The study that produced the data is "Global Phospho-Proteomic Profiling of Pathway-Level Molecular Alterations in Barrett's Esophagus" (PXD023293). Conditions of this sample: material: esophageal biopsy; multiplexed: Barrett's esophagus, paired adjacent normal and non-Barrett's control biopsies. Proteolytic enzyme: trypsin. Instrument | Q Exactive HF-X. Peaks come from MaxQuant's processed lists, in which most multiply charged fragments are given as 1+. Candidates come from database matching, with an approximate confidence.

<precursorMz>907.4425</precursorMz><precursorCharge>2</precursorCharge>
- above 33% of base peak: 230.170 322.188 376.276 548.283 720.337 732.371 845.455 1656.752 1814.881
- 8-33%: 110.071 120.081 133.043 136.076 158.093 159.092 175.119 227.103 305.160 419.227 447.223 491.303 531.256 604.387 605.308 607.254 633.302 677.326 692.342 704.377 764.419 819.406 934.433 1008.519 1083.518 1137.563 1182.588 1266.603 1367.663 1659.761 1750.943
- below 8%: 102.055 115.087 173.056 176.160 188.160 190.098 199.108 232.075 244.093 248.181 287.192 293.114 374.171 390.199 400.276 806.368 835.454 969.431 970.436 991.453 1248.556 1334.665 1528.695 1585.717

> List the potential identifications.
[+229.1629]-GC[+57.0215]WVLYEEPEFR
Probability correct: 99%
Alternative assignments: none found

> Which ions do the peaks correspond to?
175.119 is y1 | 322.188 is y2 | 548.283 is y4 | 677.326 is y5 | 806.368 is y6 | 969.431 is y7 | 1367.663 is y10 | 287.192 is b1 | 447.223 is b2 | 633.302 is b3 | 732.371 is b4 | 845.455 is b5 | 1008.519 is b6 | 1137.563 is b7 | 1266.603 is b8 | 158.093 is y1-NH3 | 305.160 is y2-NH3 | 531.256 is y4-NH3 | 419.227 is a2 | 605.308 is a3 | 704.377 is a4 | 199.108 is internal EP-CO | 227.103 is internal EP | 293.114 is internal YE | 374.171 is internal PEF | 102.055 is imm(E) | 120.081 is imm(F) | 133.043 is imm(C(cam)) | 136.076 is imm(Y) | 159.092 is imm(W) | 230.170 is whole tag

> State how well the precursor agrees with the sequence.
Against the calculated m/z of 907.4427, the error is -0.2 ppm.

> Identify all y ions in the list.
y1, y2, y4, y5, y6, y7 and y10.

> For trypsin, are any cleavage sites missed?
No site was missed.

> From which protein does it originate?
Beta/gamma crystallin domain-containing protein 2 (CRYBG2, Q8N1P7), residues 1024 to 1035.